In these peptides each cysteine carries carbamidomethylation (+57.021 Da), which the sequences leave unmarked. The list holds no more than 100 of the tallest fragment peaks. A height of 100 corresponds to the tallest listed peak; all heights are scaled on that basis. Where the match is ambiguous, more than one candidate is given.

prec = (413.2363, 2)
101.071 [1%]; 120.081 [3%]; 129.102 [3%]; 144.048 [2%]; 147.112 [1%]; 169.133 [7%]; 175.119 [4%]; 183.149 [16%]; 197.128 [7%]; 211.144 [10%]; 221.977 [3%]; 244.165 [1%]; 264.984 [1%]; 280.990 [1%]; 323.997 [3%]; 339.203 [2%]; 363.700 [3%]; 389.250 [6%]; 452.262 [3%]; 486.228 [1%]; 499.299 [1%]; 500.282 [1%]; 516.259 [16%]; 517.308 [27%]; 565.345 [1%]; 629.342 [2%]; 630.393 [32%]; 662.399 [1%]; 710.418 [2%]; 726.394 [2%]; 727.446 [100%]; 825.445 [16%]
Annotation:
- y1 +R, 175.119
- y4 +PM(ox)P, 516.259
- y5 +L, 629.342
- y6 +P, 726.394
- y6++, 363.700
- b2 +VP, 197.128
- y4-CH4SO, 452.262
- y5-CH4SO, 565.345
- y6-CH4SO, 662.399
- b4-H2O, 389.250
- a2, 169.133
What it could be: {"VPLPM(ox)PR": 0.98}
Mods: oxidation on M5 | Elemental formula: C37H64N10O9S | Monoisotopic mass: 824.4578 Da | Share of listed intensity explained: 19% | Measured neutral mass: 824.458 Da | Stretches of unproven order: P4-P6

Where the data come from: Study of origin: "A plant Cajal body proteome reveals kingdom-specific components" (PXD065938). Sample: Nicotiana benthamiana. Recorded for this sample: material: leaf nuclear fractions and isolated Cajal bodies; extract: fluorescence-activated sorted nuclei and particles, crosslink reversed; method: label-free, Orbitrap Exploris 480, top20 HCD; pooled peak list. The peptides come from proteins digested with trypsin. These are deconvoluted peaks, so an ion of higher charge, the precursor included, can appear at its 1+ m/z.